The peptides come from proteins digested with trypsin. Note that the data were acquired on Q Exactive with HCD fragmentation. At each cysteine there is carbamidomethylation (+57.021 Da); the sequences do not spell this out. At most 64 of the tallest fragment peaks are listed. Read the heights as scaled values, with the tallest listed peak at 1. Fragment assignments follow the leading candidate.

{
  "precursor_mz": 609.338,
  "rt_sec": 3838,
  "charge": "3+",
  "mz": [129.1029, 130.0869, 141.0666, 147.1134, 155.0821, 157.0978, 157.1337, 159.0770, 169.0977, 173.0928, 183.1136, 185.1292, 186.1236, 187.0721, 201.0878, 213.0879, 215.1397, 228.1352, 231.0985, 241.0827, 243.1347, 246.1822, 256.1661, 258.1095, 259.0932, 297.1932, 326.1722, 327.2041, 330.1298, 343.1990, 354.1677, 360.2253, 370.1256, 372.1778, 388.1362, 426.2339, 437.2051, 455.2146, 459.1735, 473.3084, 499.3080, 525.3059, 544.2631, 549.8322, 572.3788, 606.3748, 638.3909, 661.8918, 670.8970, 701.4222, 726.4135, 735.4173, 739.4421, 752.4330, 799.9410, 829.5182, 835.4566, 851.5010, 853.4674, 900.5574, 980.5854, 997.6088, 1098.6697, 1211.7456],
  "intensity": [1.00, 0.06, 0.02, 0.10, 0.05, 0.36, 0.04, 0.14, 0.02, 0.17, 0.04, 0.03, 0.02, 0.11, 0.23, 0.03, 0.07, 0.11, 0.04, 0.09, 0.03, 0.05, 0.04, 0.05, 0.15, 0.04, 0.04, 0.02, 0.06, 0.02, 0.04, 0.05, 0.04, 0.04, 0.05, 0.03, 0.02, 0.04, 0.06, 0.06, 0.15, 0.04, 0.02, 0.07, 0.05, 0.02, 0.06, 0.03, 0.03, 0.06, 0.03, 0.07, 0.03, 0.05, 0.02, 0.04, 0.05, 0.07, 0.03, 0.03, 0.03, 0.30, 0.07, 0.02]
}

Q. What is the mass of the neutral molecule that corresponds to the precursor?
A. 1824.992 Da, calculated as (m/z − 1.00728) × 3.

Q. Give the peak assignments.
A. 129.1029 is a2, 130.0869 is y1-NH3, 147.1134 is y1, 157.0978 is b2, 169.0977 is internal PA, 173.0928 is internal AE-CO, 201.0878 is internal AE, 215.1397 is internal LT, 228.1352 is b3, 231.0985 is internal EE-CO, 241.0827 is internal EE-H2O, 243.1347 is internal EL, 246.1822 is y2, 259.0932 is internal EE, 297.1932 is internal PAK, 327.2041 is internal VLN, 330.1298 is internal AEE, 343.1990 is y3-NH3, 354.1677 is internal EEL-H2O, 360.2253 is y3, 370.1256 is internal EEE-H2O, 372.1778 is internal EEL, 388.1362 is internal EEE, 426.2339 is internal PAKE, 459.1735 is internal AEEE, 473.3084 is y4, 499.3080 is y9^2, 525.3059 is internal PAKEV, 549.8322 is y10^2, 572.3788 is y5, 606.3748 is y11^2, 638.3909 is internal PAKEVL, 661.8918 is y12-H2O^2, 670.8970 is y12^2, 701.4222 is y6, 726.4135 is y13-H2O^2, 735.4173 is y13^2, 799.9410 is y14^2, 829.5182 is y7, 835.4566 is y15^2, 900.5574 is y8, 980.5854 is y9-NH3, 997.6088 is y9, 1211.7456 is y11

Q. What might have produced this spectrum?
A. GVAEEELTPAKEVLNVK, probability 99%

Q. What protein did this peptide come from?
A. Nitrite oxidoreductase subunit C (nrxC, Q1PZD4, Kuenenia stuttgartiensis), residues 36 to 52.

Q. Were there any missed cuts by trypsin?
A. Yes; the enzyme missed 1, after K11.

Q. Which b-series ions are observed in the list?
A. b2 and b3.